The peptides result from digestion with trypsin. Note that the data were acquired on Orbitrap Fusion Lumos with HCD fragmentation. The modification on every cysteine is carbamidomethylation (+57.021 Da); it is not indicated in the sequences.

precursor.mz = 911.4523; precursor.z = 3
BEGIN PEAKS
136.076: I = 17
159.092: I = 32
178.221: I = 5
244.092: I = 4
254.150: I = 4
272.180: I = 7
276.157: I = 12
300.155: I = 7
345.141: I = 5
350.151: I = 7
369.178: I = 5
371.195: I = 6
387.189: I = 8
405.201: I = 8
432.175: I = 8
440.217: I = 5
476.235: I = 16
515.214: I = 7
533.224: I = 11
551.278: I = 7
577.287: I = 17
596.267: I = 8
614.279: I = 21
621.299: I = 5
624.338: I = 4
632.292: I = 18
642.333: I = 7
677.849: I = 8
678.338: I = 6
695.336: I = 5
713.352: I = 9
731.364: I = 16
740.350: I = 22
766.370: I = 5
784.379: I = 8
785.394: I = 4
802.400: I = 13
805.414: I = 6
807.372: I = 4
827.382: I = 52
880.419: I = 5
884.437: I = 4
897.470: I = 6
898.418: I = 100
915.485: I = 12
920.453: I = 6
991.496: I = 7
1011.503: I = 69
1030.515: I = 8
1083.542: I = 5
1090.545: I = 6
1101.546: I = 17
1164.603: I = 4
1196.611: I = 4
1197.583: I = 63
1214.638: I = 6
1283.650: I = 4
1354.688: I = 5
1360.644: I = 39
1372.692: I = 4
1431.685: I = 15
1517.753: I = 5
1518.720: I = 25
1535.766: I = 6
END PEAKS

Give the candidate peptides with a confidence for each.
{"STQDTVVALDALSAYWIASYTAEEK": "very strong"}

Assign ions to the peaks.
y8 = 898.42 | y9 = 1011.50 | y10 = 1197.58 | y7 = 827.38 | y11 = 1360.64 | Imm-W = 159.09 | y13 = 1518.72 | y6 = 740.35 | b6-H2O = 614.28 | b6 = 632.29 | b11 = 1101.55 | Imm-Y = 136.08 | y5 = 577.29 | y4 = 476.24 | b7 = 731.36 | y12 = 1431.69 | b8 = 802.40 | b9 = 915.49 | y2 = 276.16 | b5 = 533.22 | b7-H2O = 713.35 | b10 = 1030.52 | b4 = 432.18 | y3 = 405.20 | b8-H2O = 784.38 | y3-H2O = 387.19 | internal-ALD = 300.16 | internal-YW = 350.15 | b5-H2O = 515.21 | b15 = 1535.77 | b12 = 1214.64 | b9-H2O = 897.47 | internal-ALDA = 371.20 | b14-H2O = 1354.69 | b11-H2O = 1083.54 | internal-TQD = 345.14 | b15-H2O = 1517.75 | y8-H2O = 880.42 | b13-H2O = 1283.65 | internal-QD = 244.09 | b12-H2O = 1196.61 | b14 = 1372.69